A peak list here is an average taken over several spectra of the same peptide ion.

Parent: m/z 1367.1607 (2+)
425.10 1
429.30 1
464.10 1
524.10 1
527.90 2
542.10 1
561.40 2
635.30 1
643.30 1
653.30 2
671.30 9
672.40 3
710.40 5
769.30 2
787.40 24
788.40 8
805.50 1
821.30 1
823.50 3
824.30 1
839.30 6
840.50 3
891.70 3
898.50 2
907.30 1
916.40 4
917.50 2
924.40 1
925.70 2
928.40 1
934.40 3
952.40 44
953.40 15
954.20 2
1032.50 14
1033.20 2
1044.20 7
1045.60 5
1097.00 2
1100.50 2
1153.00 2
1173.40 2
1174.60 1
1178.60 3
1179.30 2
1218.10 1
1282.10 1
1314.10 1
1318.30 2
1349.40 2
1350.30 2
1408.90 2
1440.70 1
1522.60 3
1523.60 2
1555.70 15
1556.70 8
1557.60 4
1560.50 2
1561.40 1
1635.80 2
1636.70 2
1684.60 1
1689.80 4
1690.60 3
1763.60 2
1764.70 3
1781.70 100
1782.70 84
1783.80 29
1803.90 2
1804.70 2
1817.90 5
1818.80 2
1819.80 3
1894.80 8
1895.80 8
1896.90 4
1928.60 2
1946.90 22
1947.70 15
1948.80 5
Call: AVEELEPAIPEPVWEGAEPEEGDIK (99%)
Molecular formula: C122H185N27O44
Calculated monoisotopic mass: 2732.3069 Da
Matched intensity: 72%
Backbone bonds with an ion: 8 of 24
Peaks accounted for:
y16 1781.70
y16 13C 1782.70
b9 952.40
y7 787.40
b18 1946.90
b9 13C 953.40
y14 1555.70
b10-NH3 or y19^2 1032.50
b6 671.30
y17 1894.80
y14 13C 1556.70
y7 13C 788.40
y17 13C 1895.80
b8 839.30
b17 1817.90
y8 916.40
b15 1689.80
b11 1178.60
b6 13C 672.40
b9-H2O 934.40
y16-NH3 1764.70
b17 13C 1818.80
y11 1173.40
b6-H2O 653.30
y8 13C 917.50
y11 13C 1174.60

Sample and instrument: Species of origin: Rattus norvegicus. The spectra were recorded with CID fragmentation. Fragment masses are of low resolution, good to about 0.5 m/z.